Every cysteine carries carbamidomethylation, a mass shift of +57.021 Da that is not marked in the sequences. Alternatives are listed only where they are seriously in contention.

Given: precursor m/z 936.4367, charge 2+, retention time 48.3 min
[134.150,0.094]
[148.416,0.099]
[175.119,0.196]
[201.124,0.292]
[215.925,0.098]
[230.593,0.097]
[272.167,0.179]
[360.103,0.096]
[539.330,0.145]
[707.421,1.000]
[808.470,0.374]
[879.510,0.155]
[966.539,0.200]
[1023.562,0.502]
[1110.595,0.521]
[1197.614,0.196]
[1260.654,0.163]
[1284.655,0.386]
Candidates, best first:
* DLDDESSSGSATPAGPLPR (confidence 99%)
Modifications: none | Calculated mass: 1870.8545 Da | Matched intensity: 85% | Cleavages seen: 10 of 18 | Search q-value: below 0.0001
Interpreted peaks:
175.12 → y1 +R
539.33 → y5
707.42 → y7 +PA
808.47 → y8 +T
879.51 → y9 +A
966.54 → y10 +S
1023.56 → y11 +G
1110.60 → y12 +S
1197.61 → y13 +S
1284.66 → y14 +S
201.12 → a2
360.10 → internal-DDE

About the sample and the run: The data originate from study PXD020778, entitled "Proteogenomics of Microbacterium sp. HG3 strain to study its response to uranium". The sample analysed here came from Microbacterium sp. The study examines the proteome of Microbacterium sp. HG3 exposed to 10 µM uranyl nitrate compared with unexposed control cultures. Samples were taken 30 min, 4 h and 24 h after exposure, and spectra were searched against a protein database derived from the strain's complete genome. Sample details: strain: HG3. The enzyme used for digestion was trypsin. Mass spectrometer used: Q Exactive HF.